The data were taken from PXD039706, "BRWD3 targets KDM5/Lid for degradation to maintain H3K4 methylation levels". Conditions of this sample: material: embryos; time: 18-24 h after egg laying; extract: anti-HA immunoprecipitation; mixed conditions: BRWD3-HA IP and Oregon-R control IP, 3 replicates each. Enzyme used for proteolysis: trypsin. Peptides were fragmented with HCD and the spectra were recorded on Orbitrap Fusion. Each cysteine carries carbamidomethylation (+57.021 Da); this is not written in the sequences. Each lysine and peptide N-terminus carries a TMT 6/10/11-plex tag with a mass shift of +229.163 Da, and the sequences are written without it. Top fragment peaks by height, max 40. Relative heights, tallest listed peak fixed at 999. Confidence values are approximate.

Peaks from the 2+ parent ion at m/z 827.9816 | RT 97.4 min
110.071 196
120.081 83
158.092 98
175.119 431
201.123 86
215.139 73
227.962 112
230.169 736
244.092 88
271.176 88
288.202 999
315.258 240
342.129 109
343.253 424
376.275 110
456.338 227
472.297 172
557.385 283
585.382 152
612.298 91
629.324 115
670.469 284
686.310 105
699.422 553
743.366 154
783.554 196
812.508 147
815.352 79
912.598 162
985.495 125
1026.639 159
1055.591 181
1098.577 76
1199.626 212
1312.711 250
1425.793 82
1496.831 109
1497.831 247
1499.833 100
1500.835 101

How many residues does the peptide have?
Residues: 12.

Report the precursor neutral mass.
1653.949 Da, which is the difference m/z − 1.00728 multiplied by 2.

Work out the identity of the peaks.
175.119  y(1)
288.202  y(2)
629.324  y(5)
743.366  y(6)
985.495  y(8)
1098.577  y(9)
1199.626  y(10)
1312.711  y(11)
343.253  b(1)
456.338  b(2)
557.385  b(3)
670.469  b(4)
783.554  b(5)
912.598  b(6)
1026.639  b(7)
158.092  y(1)-17
271.176  y(2)-17
612.298  y(5)-17
315.258  a(1)
215.139  int LT
244.092  int EN
342.129  int PED
230.169  intact tag

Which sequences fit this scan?
1. ILTLLENPEDLR (almost certain)

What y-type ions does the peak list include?
y1, y2, y5, y6, y8, y9, y10 and y11.